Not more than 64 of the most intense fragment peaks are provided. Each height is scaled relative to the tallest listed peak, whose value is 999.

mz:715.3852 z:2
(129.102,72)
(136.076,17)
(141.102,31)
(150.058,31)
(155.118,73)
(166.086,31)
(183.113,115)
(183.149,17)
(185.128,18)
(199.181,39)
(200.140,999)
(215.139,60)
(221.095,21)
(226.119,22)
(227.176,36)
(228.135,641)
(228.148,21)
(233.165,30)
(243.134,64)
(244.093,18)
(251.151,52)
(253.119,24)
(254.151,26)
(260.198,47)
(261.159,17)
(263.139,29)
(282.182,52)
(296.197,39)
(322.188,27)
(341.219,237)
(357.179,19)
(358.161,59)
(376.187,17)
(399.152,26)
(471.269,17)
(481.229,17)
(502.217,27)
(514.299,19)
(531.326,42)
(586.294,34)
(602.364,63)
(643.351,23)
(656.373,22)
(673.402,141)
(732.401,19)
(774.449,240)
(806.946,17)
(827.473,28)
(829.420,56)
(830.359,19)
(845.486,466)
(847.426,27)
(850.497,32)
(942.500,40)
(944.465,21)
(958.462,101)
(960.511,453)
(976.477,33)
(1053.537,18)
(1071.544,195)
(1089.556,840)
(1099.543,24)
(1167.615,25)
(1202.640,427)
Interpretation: NLIEDATAARDKL 0.99
Formula: C60H104N18O22; Precursor error: -1.0 ppm; Cleavages seen: 9 of 12; From protein: RRM domain-containing protein (rsp-8, Q9XTZ2); Protein positions: 125-137; Organism: Caenorhabditis elegans; Order not fixed by the main ion series: N1-L2, R10-D11, K12-L13
Annotation:
mz,ion
199.181,internal LI-CO
200.140,a(2)
215.139,internal IE-CO
227.176,internal LI
228.135,b(2)
228.148,internal AR
243.134,internal IE
260.198,y(2)
341.219,b(3)
358.161,internal IED
471.269,internal ARDK
514.299,y(4)-NH3
531.326,y(4)
602.364,y(5)
656.373,y(6)-NH3
673.402,y(6)
774.449,y(7)
827.473,y(8)-H2O
845.486,y(8)
942.500,y(9)-H2O
960.511,y(9)
1071.544,y(10)-H2O
1089.556,y(10)
1202.640,y(11)

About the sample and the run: Organism(s): Caenorhabditis elegans. Sample conditions: strain: syp-4::ha(ie29); gfp::cosa-1(meIs8); genotype: HA-tagged SYP-4, GFP-tagged COSA-1; material: meiotic nuclei from germline; time: young adult (48 hours after L1); medium: peptone-enriched nematode growth medium with E. coli OP50; treatment: bait: anti-HA antibody (SYP-4::HA); extract: anti-HA immunoprecipitation, in-gel digestion. Proteins were cut into peptides with chymotrypsin.